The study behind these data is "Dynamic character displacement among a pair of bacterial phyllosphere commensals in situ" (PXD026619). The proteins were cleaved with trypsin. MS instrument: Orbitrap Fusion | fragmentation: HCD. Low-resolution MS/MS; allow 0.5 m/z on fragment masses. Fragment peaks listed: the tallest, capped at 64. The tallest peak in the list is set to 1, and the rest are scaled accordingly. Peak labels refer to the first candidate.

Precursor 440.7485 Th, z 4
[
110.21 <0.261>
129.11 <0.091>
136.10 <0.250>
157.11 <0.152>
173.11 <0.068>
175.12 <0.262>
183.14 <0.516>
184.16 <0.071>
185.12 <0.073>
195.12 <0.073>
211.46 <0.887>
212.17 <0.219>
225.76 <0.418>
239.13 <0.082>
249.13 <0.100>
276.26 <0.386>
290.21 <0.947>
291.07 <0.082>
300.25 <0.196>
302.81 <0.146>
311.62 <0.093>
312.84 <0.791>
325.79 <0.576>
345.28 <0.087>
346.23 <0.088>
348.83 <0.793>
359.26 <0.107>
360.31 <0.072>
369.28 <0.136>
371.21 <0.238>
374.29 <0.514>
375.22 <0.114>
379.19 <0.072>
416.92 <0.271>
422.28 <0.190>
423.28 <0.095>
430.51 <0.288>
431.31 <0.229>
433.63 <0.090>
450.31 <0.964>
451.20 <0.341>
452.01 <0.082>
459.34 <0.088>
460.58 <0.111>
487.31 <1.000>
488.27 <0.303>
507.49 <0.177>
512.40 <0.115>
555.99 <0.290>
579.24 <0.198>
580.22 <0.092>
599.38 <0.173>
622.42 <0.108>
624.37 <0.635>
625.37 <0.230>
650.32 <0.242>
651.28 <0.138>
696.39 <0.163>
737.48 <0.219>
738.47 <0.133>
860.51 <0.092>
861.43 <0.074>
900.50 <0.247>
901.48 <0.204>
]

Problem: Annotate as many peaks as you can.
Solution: immonium H = 110.21; immonium Y = 136.10; y(1)-18 or b(3)^2 = 157.11; y(1) = 175.12; b(4)^2 = 225.76; b(2)-17 = 239.13; b(5)^2 = 290.21; y(6)^2 = 312.84; b(6)^2 = 325.79; y(3) = 359.26; y(7)^2 = 369.28; y(10)^3 = 371.21; b(7)^2 = 374.29; b(4) = 450.31; b(4) iso1 = 451.20; y(5) = 487.31; y(5) iso1 = 488.27; y(9)^2 = 507.49; b(9)^2 = 512.40; y(10)^2 = 555.99; b(5) = 579.24; b(5) iso1 = 580.22; y(6) = 624.37; y(6) iso1 = 625.37; b(6) = 650.32; y(7) = 737.48; y(7) iso1 = 738.47; b(8) = 860.51; y(8) = 900.50

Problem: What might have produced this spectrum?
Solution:
1. VRGHEAPIYLHGALAR: firm, 99%

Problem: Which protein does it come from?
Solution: Ligase-associated DNA damage response exonuclease (HKX05_12200, A0A7Y7UQD0, Sphingomonas sanguinis), residues 187 to 202; the same sequence is also encoded elsewhere (other genes: 4).

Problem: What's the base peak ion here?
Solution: m/z 487.31, ion y(5), the last 5 residues (GALAR), charge 1+.

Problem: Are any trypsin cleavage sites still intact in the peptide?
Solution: 1, on the C-terminal side of R2.

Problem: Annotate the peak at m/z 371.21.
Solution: m/z 371.21, ion y(10)^3, the last 10 residues (PIYLHGALAR), charge 3+.